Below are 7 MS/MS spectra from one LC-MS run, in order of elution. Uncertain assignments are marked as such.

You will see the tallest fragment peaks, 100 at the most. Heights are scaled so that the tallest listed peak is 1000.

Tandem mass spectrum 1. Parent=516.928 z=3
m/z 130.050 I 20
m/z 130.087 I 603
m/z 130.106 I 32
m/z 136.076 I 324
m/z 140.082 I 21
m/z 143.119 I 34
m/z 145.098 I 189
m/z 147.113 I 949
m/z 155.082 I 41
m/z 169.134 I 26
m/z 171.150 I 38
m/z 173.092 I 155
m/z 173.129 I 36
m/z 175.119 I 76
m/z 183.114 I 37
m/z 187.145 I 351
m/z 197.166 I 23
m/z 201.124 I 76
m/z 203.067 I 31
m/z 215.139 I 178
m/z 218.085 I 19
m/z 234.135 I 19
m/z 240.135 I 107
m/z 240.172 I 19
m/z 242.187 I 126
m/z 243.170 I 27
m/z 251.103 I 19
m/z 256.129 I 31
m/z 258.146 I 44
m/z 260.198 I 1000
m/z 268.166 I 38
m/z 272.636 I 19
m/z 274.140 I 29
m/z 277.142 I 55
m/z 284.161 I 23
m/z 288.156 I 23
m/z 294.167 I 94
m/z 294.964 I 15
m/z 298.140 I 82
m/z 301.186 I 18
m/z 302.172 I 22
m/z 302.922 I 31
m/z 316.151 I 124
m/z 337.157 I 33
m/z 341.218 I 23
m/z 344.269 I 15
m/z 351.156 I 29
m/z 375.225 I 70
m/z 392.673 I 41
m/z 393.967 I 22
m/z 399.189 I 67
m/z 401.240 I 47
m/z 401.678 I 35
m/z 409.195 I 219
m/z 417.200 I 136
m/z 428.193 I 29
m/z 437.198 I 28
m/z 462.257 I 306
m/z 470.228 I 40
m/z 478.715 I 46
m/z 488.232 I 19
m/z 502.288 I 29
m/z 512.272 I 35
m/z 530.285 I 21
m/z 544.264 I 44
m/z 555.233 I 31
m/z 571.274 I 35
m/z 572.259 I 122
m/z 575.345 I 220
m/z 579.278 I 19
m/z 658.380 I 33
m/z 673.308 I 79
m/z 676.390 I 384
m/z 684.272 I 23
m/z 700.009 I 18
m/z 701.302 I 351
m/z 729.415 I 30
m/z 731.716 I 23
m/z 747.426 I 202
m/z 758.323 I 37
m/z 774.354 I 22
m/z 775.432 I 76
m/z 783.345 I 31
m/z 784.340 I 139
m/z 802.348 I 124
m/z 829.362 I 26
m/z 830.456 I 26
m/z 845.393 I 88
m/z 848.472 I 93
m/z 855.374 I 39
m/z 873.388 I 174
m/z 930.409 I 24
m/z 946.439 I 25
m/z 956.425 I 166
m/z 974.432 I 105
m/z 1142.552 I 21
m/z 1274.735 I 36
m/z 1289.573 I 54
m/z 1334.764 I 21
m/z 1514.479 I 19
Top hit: HRDYETATLSDIK
Confidence: 0.99
Modified residues: none | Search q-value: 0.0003 | Observed mass: 1547.762 Da | Residues whose order the peaks leave open: H1-R2
Fragment matches: y(1)-NH3 130.09, immonium Y 136.08, int. TA-CO 145.10, y(1) 147.11, int. TA-H2O 155.08, int. TA 173.09, int. LS-CO 173.13, int. LS-H2O 183.11, int. TL-CO 187.15, int. LS 201.12, int. SD 203.07, int. TL 215.14, y(2)-H2O 242.19, y(2)-NH3 243.17, int. TAT-H2O 256.13, y(2) 260.20, int. TAT 274.14, b(2)-NH3 277.14, int. TLS-H2O 284.16, b(2) 294.17, int. LSD-H2O 298.14, int. TLS 302.17, int. LSD 316.15, b(5) 2+ 351.16, y(3) 375.23, b(6)-H2O 2+ 392.67, b(6) 2+ 401.68, b(3) 409.20, int. TLSD 417.20, b(7)-H2O 2+ 428.19, b(7) 2+ 437.20, y(4) 462.26, b(8)-H2O 2+ 478.72, b(9) 2+ 544.26, b(4)-NH3 555.23, b(4) 572.26, y(5) 575.35, y(6)-H2O 658.38, a(5) 673.31, y(6) 676.39, b(5)-NH3 684.27, b(5) 701.30, y(7)-H2O 729.42, y(7) 747.43, a(6) 774.35, b(6)-H2O 784.34, b(6) 802.35, y(8)-H2O 830.46, a(7) 845.39, y(8) 848.47, b(7)-H2O 855.37, b(7) 873.39, a(8) 946.44, b(8)-H2O 956.43, b(8) 974.43, b(11) 1289.57

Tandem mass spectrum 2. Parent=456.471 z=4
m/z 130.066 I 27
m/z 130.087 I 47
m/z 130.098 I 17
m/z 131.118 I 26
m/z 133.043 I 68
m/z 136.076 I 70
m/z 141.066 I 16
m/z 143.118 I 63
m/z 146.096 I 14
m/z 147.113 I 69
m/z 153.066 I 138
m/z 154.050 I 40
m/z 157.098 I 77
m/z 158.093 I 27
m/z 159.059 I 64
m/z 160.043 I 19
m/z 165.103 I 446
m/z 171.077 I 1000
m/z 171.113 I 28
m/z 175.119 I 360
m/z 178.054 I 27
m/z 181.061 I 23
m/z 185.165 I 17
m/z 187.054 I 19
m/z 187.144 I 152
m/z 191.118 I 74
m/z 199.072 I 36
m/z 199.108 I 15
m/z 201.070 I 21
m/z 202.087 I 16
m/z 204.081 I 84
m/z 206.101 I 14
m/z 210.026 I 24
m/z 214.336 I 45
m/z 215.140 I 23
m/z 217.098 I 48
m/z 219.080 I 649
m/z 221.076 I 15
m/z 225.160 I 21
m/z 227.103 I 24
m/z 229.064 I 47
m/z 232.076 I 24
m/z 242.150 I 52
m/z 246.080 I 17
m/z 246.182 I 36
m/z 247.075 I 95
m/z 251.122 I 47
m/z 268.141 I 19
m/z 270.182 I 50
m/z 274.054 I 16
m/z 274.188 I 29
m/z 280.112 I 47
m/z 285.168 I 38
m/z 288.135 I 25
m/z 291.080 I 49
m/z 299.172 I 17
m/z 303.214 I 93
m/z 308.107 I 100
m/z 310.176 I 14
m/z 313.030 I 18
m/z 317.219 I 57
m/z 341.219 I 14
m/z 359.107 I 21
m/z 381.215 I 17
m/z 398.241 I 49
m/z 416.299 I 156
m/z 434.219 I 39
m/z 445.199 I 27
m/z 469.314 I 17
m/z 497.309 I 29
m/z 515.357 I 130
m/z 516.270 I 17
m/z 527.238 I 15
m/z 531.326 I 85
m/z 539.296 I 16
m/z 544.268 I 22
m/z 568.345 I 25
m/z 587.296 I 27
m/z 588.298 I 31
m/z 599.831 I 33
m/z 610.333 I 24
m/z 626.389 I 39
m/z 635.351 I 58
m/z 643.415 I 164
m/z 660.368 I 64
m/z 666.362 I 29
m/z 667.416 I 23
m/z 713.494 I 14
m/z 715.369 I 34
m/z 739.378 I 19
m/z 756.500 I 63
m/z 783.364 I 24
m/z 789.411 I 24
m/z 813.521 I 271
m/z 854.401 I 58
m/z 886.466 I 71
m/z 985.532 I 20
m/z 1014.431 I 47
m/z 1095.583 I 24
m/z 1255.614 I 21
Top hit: DMFC[Carbamidomethyl]AGRVPEEDLKR
Confidence: 0.99
Modified residues: carbamidomethylation on C4 | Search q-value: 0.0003 | Observed mass: 1821.855 Da | Residues whose order the peaks leave open: D1-M2
Fragment matches: immonium C(cam) 133.04, y(1)-NH3 158.09, y(1) 175.12, a(2) 219.08, b(2)-H2O 229.06, b(2) 247.08, int. AGR 285.17, y(2) 303.21, y(9) 3+ 381.22, y(3) 416.30, int. C[Carbamidomethyl]AGR 445.20, y(4) 531.33, y(10) 2+ 599.83, y(11) 2+ 635.35, y(5) 660.37, y(12) 2+ 715.37, y(6) 789.41, y(7) 886.47, y(8) 985.53

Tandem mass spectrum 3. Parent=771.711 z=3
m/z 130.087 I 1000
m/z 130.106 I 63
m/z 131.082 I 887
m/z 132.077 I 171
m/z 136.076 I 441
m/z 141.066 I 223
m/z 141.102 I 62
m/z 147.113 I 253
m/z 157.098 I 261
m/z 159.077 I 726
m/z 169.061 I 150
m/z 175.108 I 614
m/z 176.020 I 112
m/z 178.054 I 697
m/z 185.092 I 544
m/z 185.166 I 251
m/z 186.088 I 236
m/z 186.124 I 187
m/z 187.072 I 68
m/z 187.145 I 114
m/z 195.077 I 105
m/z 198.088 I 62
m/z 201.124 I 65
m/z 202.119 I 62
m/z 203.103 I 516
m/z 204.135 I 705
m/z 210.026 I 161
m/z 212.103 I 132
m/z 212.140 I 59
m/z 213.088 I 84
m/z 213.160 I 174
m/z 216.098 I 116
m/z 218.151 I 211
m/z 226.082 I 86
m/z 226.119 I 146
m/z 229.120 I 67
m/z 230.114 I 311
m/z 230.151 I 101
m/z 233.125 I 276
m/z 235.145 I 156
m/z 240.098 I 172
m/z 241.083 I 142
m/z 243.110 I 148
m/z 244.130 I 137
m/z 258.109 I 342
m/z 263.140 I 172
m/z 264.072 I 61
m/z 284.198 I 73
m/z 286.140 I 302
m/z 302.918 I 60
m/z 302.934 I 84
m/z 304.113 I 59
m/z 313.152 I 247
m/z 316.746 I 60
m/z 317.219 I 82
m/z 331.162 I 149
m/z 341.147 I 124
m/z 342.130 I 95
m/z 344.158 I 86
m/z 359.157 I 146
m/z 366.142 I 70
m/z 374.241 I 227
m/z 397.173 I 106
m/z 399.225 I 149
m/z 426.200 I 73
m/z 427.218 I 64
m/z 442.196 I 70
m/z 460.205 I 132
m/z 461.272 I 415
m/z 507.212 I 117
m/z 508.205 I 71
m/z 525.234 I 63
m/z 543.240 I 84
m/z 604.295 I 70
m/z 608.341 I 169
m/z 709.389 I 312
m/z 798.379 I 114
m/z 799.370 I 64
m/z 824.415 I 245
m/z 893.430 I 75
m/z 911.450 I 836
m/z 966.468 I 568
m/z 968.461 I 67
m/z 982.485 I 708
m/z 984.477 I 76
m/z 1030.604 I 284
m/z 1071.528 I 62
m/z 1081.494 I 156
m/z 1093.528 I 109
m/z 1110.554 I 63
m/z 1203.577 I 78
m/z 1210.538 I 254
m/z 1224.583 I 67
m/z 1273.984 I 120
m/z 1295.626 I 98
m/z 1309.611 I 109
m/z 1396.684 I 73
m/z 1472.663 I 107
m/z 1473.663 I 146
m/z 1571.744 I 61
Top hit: TTQETIDKTANQASDTFSGIGK
Confidence: 0.99
Modified residues: none | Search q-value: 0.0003 | Observed mass: 2312.111 Da | Residues whose order the peaks leave open: T5-K8
Fragment matches: y(1)-NH3 130.09, int. AS-CO 131.08, int. AS-H2O 141.07, y(1) 147.11, int. AS 159.08, a(2) 175.11, b(2)-H2O 185.09, int. AN 186.09, y(2)-H2O 186.12, int. ID-CO 201.12, int. TQ-CO 202.12, b(2) 203.10, y(2) 204.14, int. TQ-H2O 212.10, int. KT-H2O 212.14, int. ID 229.12, int. TQ 230.11, int. KT 230.15, int. QE-H2O 240.10, int. NQ 243.11, int. DK 244.13, int. QE 258.11, int. SDT 304.11, b(3)-H2O 313.15, y(3) 317.22, b(3) 331.16, int. TQE-H2O 341.15, int. TQE 359.16, y(4) 374.24, b(4)-H2O 442.20, b(4) 460.21, y(5) 461.27, b(5)-H2O 543.24, y(6) 608.34, y(7) 709.39, y(8) 824.42, y(9)-H2O 893.43, y(9) 911.45, y(10) 982.49, b(10)-H2O 1071.53, y(11)-NH3 1093.53, y(11) 1110.55, b(11) 1203.58, y(12) 1224.58, y(13) 1295.63, y(14) 1396.68

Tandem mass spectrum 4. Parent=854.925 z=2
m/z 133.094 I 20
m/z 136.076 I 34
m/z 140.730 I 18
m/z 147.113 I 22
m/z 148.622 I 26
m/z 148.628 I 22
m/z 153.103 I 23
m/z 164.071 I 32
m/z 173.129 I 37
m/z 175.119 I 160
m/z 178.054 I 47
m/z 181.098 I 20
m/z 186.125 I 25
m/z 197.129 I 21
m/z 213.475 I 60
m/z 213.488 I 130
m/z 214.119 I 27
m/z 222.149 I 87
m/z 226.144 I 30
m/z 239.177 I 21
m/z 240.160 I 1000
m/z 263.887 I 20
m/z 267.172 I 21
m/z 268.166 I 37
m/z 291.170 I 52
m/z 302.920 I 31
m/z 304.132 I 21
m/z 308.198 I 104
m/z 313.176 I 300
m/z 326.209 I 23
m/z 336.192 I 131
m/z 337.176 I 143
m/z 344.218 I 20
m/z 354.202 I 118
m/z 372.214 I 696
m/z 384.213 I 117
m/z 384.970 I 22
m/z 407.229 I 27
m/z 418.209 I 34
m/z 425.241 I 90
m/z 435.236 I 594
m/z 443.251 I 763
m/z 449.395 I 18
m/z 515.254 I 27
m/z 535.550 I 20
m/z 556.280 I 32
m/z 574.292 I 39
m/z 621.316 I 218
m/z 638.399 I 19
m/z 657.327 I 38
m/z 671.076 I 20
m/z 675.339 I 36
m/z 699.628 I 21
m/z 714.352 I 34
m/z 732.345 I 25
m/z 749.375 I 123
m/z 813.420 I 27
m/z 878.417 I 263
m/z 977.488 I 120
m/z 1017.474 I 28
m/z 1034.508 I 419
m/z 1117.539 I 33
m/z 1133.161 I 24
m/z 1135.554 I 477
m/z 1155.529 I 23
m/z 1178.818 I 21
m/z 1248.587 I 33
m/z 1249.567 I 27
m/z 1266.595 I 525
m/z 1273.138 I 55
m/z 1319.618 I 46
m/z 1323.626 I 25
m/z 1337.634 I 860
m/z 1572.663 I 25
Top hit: unknown
Observed mass: 1707.835 Da

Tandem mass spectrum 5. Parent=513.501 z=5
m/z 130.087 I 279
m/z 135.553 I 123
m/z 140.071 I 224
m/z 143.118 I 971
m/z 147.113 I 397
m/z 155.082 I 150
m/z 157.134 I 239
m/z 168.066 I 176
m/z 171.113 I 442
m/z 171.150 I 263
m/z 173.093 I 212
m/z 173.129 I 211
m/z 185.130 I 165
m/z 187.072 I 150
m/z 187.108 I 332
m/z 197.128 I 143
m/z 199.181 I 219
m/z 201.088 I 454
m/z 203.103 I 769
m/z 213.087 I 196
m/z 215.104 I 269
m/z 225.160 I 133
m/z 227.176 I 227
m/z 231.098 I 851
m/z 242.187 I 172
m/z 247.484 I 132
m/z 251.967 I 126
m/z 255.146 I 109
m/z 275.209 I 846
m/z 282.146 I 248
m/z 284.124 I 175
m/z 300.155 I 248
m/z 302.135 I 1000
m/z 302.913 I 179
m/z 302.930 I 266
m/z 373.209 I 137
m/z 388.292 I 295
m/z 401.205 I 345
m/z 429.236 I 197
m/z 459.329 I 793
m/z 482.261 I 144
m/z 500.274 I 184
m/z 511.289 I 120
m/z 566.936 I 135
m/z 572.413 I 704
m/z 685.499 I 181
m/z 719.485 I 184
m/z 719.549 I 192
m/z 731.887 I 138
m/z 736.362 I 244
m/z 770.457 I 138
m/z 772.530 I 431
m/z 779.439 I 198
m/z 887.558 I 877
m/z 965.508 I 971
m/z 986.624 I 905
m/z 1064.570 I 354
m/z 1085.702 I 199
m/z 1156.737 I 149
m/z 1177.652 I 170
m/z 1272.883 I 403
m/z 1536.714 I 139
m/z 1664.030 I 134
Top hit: TKVHAELADVLTEAVVDSILAIKK
Confidence: 0.99
Modified residues: none | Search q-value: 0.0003 | Observed mass: 2562.469 Da | Residues whose order the peaks leave open: T1-L7, A8-D9, T12-E13
Fragment matches: y(1)-NH3 130.09, y(1) 147.11, y(2) 275.21, int. TEA-H2O 284.12, int. LAD 300.16, int. TEA 302.14, y(3) 388.29, int. TEAV 401.21, int. DVLT 429.24, y(4) 459.33, y(5) 572.41, y(6) 685.50, y(7) 772.53, b(7) 779.44, y(8) 887.56, b(9) 965.51, y(9) 986.62, b(10) 1064.57, y(10) 1085.70, y(11) 1156.74, b(11) 1177.65

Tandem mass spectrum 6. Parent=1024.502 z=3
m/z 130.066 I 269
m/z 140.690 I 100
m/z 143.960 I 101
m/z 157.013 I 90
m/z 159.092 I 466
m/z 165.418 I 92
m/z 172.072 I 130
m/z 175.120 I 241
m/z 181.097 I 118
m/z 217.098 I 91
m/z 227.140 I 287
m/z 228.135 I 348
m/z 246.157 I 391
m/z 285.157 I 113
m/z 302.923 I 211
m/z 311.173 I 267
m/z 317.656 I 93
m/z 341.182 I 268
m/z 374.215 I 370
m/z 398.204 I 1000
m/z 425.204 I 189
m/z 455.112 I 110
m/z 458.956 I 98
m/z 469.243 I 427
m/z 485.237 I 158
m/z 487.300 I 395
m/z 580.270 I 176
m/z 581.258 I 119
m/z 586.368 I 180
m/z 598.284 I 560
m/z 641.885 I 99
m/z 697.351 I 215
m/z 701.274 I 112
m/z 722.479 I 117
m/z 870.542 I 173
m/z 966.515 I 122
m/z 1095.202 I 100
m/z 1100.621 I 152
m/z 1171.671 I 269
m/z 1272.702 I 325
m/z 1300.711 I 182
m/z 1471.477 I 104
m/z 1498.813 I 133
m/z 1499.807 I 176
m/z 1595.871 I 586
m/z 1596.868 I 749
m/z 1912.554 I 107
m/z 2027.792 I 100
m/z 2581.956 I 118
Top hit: [Acetyl]-ALNGAEVDDFSWEPPTEAETKVLQARR
Confidence: 0.90
Modified residues: acetylation on the N-terminus | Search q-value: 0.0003 | Observed mass: 3070.484 Da | Residues whose order the peaks leave open: A1-L2, D8-E13, P15-R26
Fragment matches: immonium W 159.09, int. NG 172.07, y(1) 175.12, b(2) 227.14, int. LN 228.14, int. LNG 285.16, b(3) 341.18, b(4) 398.20, int. EPPT 425.20, b(5) 469.24, b(6)-H2O 580.27, b(6)-NH3 581.26, b(6) 598.28, b(7) 697.35, y(13) 1498.81, y(13) isotope 1499.81, y(14) 1595.87, y(14) isotope 1596.87

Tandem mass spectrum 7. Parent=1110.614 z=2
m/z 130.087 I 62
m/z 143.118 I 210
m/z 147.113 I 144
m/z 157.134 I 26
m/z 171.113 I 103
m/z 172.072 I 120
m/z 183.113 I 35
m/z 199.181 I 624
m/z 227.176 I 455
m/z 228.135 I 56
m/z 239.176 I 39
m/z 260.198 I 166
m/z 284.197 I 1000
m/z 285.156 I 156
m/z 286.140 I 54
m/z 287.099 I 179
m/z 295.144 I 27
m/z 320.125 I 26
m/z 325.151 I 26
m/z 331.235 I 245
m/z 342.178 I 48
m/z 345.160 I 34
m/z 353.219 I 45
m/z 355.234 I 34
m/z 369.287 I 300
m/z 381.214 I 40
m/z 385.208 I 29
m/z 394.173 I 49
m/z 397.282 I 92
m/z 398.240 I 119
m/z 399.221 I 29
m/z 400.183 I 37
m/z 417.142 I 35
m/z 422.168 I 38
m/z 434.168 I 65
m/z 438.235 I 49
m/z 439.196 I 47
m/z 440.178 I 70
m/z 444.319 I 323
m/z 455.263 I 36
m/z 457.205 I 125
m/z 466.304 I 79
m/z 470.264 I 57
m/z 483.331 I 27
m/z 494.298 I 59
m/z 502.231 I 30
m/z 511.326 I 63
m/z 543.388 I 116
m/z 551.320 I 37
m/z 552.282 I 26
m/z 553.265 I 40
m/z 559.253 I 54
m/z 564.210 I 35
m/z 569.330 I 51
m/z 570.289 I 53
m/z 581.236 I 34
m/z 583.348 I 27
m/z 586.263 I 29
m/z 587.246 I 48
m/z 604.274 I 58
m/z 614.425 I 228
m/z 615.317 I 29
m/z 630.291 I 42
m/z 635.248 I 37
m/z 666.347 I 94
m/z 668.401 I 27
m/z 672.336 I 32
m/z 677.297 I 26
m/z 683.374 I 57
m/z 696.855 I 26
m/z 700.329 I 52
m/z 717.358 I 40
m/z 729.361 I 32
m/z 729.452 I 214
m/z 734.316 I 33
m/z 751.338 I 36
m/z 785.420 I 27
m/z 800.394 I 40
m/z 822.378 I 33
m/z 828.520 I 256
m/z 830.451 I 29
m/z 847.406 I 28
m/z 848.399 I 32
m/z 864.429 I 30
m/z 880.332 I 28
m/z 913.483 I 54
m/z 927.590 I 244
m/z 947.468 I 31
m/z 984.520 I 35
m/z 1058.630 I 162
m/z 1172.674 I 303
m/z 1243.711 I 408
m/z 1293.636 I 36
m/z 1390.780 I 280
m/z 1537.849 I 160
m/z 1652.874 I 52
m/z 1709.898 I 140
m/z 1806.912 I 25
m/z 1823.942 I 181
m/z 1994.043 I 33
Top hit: IIGINGDFFANMVVDAVLAIK
Confidence: 0.99
Modified residues: none | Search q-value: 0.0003 | Observed mass: 2219.213 Da | Residues whose order the peaks leave open: none
Fragment matches: y(1)-NH3 130.09, int. IG-CO 143.12, y(1) 147.11, int. IG 171.11, int. NG 172.07, a(2) 199.18, b(2) 227.18, int. IN 228.14, y(2) 260.20, b(3) 284.20, int. GIN 285.16, int. VDA 286.14, int. NGD 287.10, int. FF 295.14, int. GDF 320.13, y(3) 331.24, int. GING 342.18, int. NMV 345.16, int. AVLA 355.23, a(4) 369.29, int. VVDA 385.21, b(4) 397.28, int. IGIN 398.24, int. INGD 400.18, int. NGDF 434.17, y(4) 444.32, a(5) 483.33, b(5)-NH3 494.30, b(5) 511.33, y(5) 543.39, b(6)-NH3 551.32, y(6) 614.43, b(7)-NH3 666.35, b(7) 683.37, y(7) 729.45, y(8) 828.52, b(8) 830.45, y(9) 927.59, y(10) 1058.63, y(11) 1172.67, y(12) 1243.71, b(12) 1293.64, y(13) 1390.78, y(14) 1537.85, y(15) 1652.87, y(16) 1709.90, y(17)-NH3 1806.91, y(17) 1823.94, y(19) 1994.04

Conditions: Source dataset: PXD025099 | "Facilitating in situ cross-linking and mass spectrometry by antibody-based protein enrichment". Sample origin: Homo sapiens. Sample conditions: material: cells; treatment: in situ cross-linking with DSS; extract: anti-CCT antibody immunoprecipitation. The digestion used trypsin. Instrument: Q Exactive HF; fragmentation: HCD.